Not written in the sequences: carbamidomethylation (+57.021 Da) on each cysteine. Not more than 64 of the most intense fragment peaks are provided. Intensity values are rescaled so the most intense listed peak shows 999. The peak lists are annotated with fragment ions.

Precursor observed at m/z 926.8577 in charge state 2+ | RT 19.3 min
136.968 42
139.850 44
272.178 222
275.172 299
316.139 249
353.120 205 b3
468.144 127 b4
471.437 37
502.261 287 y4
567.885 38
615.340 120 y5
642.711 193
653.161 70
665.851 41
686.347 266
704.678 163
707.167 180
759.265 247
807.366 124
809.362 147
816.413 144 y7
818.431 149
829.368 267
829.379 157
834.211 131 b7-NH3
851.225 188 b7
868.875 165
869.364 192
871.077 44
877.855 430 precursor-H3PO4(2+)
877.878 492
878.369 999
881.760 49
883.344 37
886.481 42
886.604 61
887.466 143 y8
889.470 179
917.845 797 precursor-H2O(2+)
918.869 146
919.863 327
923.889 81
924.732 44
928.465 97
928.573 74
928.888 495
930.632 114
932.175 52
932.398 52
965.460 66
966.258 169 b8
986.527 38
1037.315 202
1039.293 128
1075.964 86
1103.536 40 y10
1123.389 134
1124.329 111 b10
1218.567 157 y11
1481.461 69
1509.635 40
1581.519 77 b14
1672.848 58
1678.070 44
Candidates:
- KGS[+79.9663]DS[+79.9663]DTDASNLETPR [99%]
Modified residues: phosphorylation on S3 and phosphorylation on S5
Formula: C66H111N21O37P2
Calculated monoisotopic mass: 1851.6925 Da
Intensity explained: 29%
Backbone bonds with an ion: 11 of 15
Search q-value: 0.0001
Source protein: Transcription factor Sp9 (SP9, P0CG40)
Protein positions: 422-437
Protein's organism: Homo sapiens
Observed mass: 1851.701 Da
Order taken from the database: K1-S3, E13-T14, P15-R16

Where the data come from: The sample originates from Homo sapiens. Sample conditions: strain: HEK293T; material: cell lysate; extract: TiO2 phosphopeptide enrichment; genotype: GFP only (control). The proteins were cleaved with trypsin.